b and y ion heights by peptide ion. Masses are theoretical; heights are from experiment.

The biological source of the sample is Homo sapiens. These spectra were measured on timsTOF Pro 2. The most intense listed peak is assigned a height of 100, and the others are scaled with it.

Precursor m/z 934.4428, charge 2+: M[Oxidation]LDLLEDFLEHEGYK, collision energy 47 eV
MZ = 261.127 h = 100 ion = b_2
MZ = 310.176 h = 89 ion = y_2
MZ = 376.154 h = 94 ion = b_3
MZ = 489.238 h = 65 ion = b_4
MZ = 496.240 h = 62 ion = y_4
MZ = 602.322 h = 8 ion = b_5
MZ = 633.299 h = 96 ion = y_5
MZ = 731.364 h = 44 ion = b_6
MZ = 762.342 h = 26 ion = y_6
MZ = 875.426 h = 27 ion = y_7
MZ = 1022.494 h = 63 ion = y_8
MZ = 1106.544 h = 52 ion = b_9
MZ = 1137.521 h = 77 ion = y_9
MZ = 1266.564 h = 47 ion = y_10
MZ = 1372.645 h = 15 ion = b_11
MZ = 1379.648 h = 49 ion = y_11

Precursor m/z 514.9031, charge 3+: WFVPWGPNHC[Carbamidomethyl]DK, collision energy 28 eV
MZ = 334.155 h = 85 ion = b_2
MZ = 555.743 h = 97 ion = y_9(2+)
MZ = 559.229 h = 100 ion = y_4
MZ = 605.277 h = 51 ion = y_10(2+)
MZ = 770.325 h = 39 ion = y_6
MZ = 827.346 h = 78 ion = y_7
MZ = 1013.426 h = 81 ion = y_8

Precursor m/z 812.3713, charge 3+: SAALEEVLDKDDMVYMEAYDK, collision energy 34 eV
MZ = 343.198 h = 67 ion = b_4
MZ = 425.203 h = 4 ion = y_3
MZ = 472.240 h = 83 ion = b_5
MZ = 496.240 h = 35 ion = y_4
MZ = 509.731 h = 77 ion = y_8(2+)
MZ = 601.283 h = 22 ion = b_6
MZ = 625.283 h = 42 ion = y_5
MZ = 643.809 h = 55 ion = b_12(2+)
MZ = 700.351 h = 50 ion = b_7
MZ = 709.329 h = 54 ion = b_13(2+)
MZ = 754.326 h = 50 ion = y_12(2+)
MZ = 756.323 h = 43 ion = y_6
MZ = 758.864 h = 100 ion = b_14(2+)
MZ = 813.435 h = 49 ion = b_8
MZ = 868.381 h = 41 ion = y_14(2+)
MZ = 917.916 h = 48 ion = y_15(2+)
MZ = 919.387 h = 71 ion = y_7
MZ = 928.462 h = 55 ion = b_9
MZ = 982.437 h = 55 ion = y_16(2+)
MZ = 1018.455 h = 57 ion = y_8
MZ = 1046.958 h = 50 ion = y_17(2+)
MZ = 1103.500 h = 56 ion = y_18(2+)
MZ = 1139.019 h = 81 ion = y_19(2+)
MZ = 1286.611 h = 51 ion = b_12
MZ = 1379.549 h = 45 ion = y_11

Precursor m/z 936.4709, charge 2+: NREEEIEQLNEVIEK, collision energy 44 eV
MZ = 389.239 h = 100 ion = y_3
MZ = 488.308 h = 58 ion = y_4
MZ = 529.237 h = 52 ion = b_4
MZ = 617.350 h = 54 ion = y_5
MZ = 658.279 h = 75 ion = b_5
MZ = 771.363 h = 63 ion = b_6
MZ = 900.406 h = 72 ion = b_7
MZ = 1028.464 h = 18 ion = b_8
MZ = 1141.548 h = 32 ion = b_9
MZ = 1255.591 h = 58 ion = b_10
MZ = 1384.634 h = 15 ion = b_11

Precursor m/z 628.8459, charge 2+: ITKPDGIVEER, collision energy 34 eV
MZ = 433.204 h = 25 ion = y_3
MZ = 532.273 h = 16 ion = y_4
MZ = 555.314 h = 10 ion = b_5
MZ = 645.357 h = 15 ion = y_5
MZ = 702.378 h = 23 ion = y_6
MZ = 817.405 h = 30 ion = y_7
MZ = 914.458 h = 100 ion = y_8
MZ = 1042.553 h = 10 ion = y_9
MZ = 1143.600 h = 10 ion = y_10

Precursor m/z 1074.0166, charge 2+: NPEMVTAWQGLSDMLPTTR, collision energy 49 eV
MZ = 341.146 h = 78 ion = b_3
MZ = 472.186 h = 47 ion = b_4
MZ = 474.267 h = 79 ion = y_4
MZ = 571.254 h = 58 ion = b_5
MZ = 587.351 h = 100 ion = y_5
MZ = 718.392 h = 30 ion = y_6
MZ = 743.339 h = 58 ion = b_7
MZ = 920.451 h = 61 ion = y_8
MZ = 929.419 h = 13 ion = b_8
MZ = 1033.535 h = 27 ion = y_9
MZ = 1057.477 h = 45 ion = b_9
MZ = 1090.556 h = 49 ion = y_10
MZ = 1114.499 h = 69 ion = b_10
MZ = 1218.615 h = 44 ion = y_11
MZ = 1404.694 h = 25 ion = y_12
MZ = 1576.779 h = 38 ion = y_14

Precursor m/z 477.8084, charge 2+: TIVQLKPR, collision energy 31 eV
MZ = 400.267 h = 84 ion = y_3
MZ = 442.266 h = 100 ion = b_4
MZ = 513.351 h = 72 ion = y_4
MZ = 641.409 h = 85 ion = y_5
MZ = 740.478 h = 95 ion = y_6

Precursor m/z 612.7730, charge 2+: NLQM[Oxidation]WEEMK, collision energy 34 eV
MZ = 278.153 h = 100 ion = y_2
MZ = 356.193 h = 81 ion = b_3
MZ = 407.196 h = 58 ion = y_3
MZ = 503.228 h = 36 ion = b_4
MZ = 536.238 h = 90 ion = y_4
MZ = 722.318 h = 49 ion = y_5
MZ = 869.353 h = 42 ion = y_6
MZ = 947.393 h = 18 ion = b_7
MZ = 997.412 h = 78 ion = y_7
MZ = 1110.496 h = 21 ion = y_8

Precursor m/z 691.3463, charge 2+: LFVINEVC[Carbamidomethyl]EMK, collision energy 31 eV
MZ = 261.160 h = 72 ion = b_2
MZ = 278.153 h = 39 ion = y_2
MZ = 360.228 h = 94 ion = b_3
MZ = 407.196 h = 30 ion = y_3
MZ = 473.312 h = 33 ion = b_4
MZ = 567.227 h = 44 ion = y_4
MZ = 587.355 h = 22 ion = b_5
MZ = 666.295 h = 39 ion = y_5
MZ = 716.398 h = 45 ion = b_6
MZ = 795.338 h = 46 ion = y_6
MZ = 815.466 h = 22 ion = b_7
MZ = 909.380 h = 100 ion = y_7
MZ = 975.497 h = 17 ion = b_8
MZ = 1022.465 h = 89 ion = y_8
MZ = 1104.539 h = 6 ion = b_9
MZ = 1121.533 h = 61 ion = y_9
MZ = 1235.580 h = 27 ion = b_10
MZ = 1268.601 h = 28 ion = y_10

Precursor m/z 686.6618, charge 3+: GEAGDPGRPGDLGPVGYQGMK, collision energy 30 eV
MZ = 335.175 h = 29 ion = y_3
MZ = 430.157 h = 63 ion = b_5
MZ = 440.223 h = 43 ion = y_8(2+)
MZ = 463.233 h = 25 ion = y_4
MZ = 468.734 h = 21 ion = y_9(2+)
MZ = 525.276 h = 33 ion = y_10(2+)
MZ = 561.762 h = 29 ion = b_12(2+)
MZ = 626.297 h = 18 ion = y_5
MZ = 638.799 h = 29 ion = b_14(2+)
MZ = 659.827 h = 25 ion = y_13(2+)
MZ = 683.318 h = 29 ion = y_6
MZ = 766.388 h = 28 ion = y_15(2+)
MZ = 782.387 h = 15 ion = y_7
MZ = 814.914 h = 100 ion = y_16(2+)
MZ = 872.428 h = 27 ion = y_17(2+)
MZ = 879.439 h = 25 ion = y_8
MZ = 900.939 h = 30 ion = y_18(2+)
MZ = 936.457 h = 37 ion = y_19(2+)
MZ = 936.461 h = 25 ion = y_9
MZ = 1009.433 h = 18 ion = b_11
MZ = 1122.517 h = 16 ion = b_12

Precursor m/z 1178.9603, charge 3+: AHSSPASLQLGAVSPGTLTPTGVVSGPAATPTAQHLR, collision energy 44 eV
MZ = 296.135 h = 57 ion = b_3
MZ = 383.167 h = 63 ion = b_4
MZ = 553.320 h = 73 ion = y_4
MZ = 560.791 h = 100 ion = b_12(2+)
MZ = 638.289 h = 69 ion = b_7
MZ = 653.841 h = 65 ion = b_14(2+)
MZ = 751.373 h = 71 ion = b_8
MZ = 781.426 h = 39 ion = y_16(2+)
MZ = 822.458 h = 82 ion = y_7
MZ = 879.432 h = 57 ion = b_9
MZ = 880.476 h = 92 ion = y_18(2+)
MZ = 888.468 h = 93 ion = b_19(2+)
MZ = 923.506 h = 53 ion = y_8
MZ = 987.542 h = 55 ion = y_20(2+)
MZ = 992.516 h = 24 ion = b_10
MZ = 994.543 h = 89 ion = y_9
MZ = 1038.066 h = 73 ion = y_21(2+)
MZ = 1065.580 h = 41 ion = y_10
MZ = 1066.577 h = 57 ion = y_22(2+)
MZ = 1115.097 h = 60 ion = b_24(2+)
MZ = 1120.575 h = 52 ion = b_12
MZ = 1162.633 h = 46 ion = y_11
MZ = 1208.153 h = 46 ion = y_25(2+)
MZ = 1306.686 h = 7 ion = y_13
MZ = 1306.688 h = 39 ion = b_29(2+)

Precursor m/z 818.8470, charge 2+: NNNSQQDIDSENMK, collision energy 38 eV
MZ = 343.136 h = 54 ion = b_3
MZ = 430.168 h = 47 ion = b_4
MZ = 723.298 h = 52 ion = y_6
MZ = 951.409 h = 62 ion = y_8
MZ = 1079.467 h = 100 ion = y_9
MZ = 1294.558 h = 41 ion = y_11

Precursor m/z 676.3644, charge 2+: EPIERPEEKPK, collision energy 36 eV
MZ = 244.166 h = 100 ion = y_2
MZ = 501.303 h = 76 ion = y_4
MZ = 625.330 h = 59 ion = b_5
MZ = 851.426 h = 69 ion = b_7
MZ = 980.468 h = 43 ion = b_8
MZ = 1108.563 h = 72 ion = b_9